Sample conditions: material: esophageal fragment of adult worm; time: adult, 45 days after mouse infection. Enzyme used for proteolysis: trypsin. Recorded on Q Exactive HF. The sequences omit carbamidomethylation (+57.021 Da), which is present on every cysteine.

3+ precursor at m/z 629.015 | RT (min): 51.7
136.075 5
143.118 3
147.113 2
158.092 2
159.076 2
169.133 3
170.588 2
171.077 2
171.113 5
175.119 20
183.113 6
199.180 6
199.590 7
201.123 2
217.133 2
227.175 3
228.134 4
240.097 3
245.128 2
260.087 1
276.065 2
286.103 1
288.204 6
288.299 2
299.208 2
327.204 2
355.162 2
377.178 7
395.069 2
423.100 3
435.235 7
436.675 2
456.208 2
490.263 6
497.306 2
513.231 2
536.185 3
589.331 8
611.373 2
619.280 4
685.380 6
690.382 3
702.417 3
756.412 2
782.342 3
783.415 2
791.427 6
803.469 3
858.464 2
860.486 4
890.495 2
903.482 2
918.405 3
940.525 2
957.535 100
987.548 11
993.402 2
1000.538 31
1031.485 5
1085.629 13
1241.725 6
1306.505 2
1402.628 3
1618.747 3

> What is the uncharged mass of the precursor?
It is 1884.023 Da, since (m/z − 1.00728) × 3 gives that value.

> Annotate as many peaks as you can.
175.119  y1 +R
377.178  y3 +SD
490.263  y4 +L
589.331  y5 +V
702.417  y6 +I
803.469  y7 +T
860.486  y8 +G
957.535  y9 +P
1085.629  y10 +K
1241.725  y12 +GV
171.113  b2 +LG
158.092  y1-NH3
685.380  y6-NH3
456.208  b5-H2O
513.231  b6-H2O
143.118  a2
159.076  internal-GT
228.134  internal-GLG
260.087  internal-SDG
327.204  internal-GLGV

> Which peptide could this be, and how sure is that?
LGTSDGLGVKPGTIVLSDR, 0.99
Another precursor seems to contribute: ISAPVTSLSDLR, charge 2, m/z 629.85; its peaks: b2 201.123, y2 288.204, y6 690.382, y7 791.427, y8 890.495, y9 987.548